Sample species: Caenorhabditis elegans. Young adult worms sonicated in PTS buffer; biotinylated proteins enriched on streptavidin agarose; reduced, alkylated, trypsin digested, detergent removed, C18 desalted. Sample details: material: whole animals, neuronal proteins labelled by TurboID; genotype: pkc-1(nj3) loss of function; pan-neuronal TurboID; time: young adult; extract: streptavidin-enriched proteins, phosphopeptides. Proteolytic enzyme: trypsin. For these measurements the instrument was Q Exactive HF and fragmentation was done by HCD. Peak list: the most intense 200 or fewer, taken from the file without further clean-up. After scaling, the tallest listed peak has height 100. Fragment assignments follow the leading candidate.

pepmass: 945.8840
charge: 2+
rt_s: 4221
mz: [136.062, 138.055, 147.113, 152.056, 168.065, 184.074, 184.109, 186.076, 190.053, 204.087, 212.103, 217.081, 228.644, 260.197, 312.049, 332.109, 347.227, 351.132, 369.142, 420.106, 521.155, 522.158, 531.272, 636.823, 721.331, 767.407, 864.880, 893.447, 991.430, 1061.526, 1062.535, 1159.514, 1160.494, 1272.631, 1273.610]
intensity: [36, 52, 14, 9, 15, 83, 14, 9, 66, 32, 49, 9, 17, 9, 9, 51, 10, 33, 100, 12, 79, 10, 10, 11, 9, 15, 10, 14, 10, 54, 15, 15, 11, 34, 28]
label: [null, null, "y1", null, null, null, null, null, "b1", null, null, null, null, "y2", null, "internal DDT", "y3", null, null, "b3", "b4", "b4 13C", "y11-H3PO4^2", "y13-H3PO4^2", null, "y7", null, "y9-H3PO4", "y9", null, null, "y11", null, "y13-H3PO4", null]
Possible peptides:
* (+42.01)-M(+15.99)DDTPNPAGS(+79.97)PHDASIK (high, 99%)
Elemental formula: C74H116N21O33PS
Intensity explained: 38%
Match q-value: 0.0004
Protein match: Transcription factor egl-13 (egl-13, Q23045)
Taxon: Caenorhabditis elegans
Observed mass: 1889.753 Da
Residues the ladder does not order: P5-N6, P7-A8, G9-S10, P11-A14